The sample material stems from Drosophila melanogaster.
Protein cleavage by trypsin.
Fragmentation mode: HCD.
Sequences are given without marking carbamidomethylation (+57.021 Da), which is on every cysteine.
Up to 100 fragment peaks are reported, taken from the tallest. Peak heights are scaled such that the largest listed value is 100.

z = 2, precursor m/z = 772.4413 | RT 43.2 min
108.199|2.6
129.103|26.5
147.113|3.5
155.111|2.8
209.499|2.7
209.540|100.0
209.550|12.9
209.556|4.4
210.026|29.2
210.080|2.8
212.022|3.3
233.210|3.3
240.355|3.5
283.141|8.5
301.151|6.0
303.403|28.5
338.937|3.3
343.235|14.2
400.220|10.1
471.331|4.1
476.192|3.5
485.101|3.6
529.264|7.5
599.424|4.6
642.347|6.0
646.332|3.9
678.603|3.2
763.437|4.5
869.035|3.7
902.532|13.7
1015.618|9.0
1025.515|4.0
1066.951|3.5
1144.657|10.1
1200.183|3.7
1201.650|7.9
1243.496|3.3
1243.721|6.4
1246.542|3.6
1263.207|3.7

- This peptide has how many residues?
  The peptide is 14 residues long.

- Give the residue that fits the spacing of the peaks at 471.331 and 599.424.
  Gap: 128.093 | Match: lysine (K) | Residue mass: 128.095

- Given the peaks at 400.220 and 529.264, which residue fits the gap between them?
  The spacing of 129.044 matches glutamate (E), whose residue mass is 129.043.

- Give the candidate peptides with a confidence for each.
  DGKVEISSEKKPVK
Chance of being right: 99%
Runners-up: none close

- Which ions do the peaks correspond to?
  129.103 = y1-H2O, 147.113 = y1, 283.141 = b3-H2O, 301.151 = b3, 343.235 = y3, 400.220 = b4, 471.331 = y4, 529.264 = b5, 599.424 = y5, 642.347 = b6, 763.437 = prec-H2O²⁺, 902.532 = y8, 1015.618 = y9, 1144.657 = y10, 1201.650 = b11, 1243.721 = y11

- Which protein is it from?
  Succinyl-CoA:3-ketoacid-coenzyme A transferase, mitochondrial (Scot, Q9W058), residues 171 to 184; it is shared, with other genes numbering 1.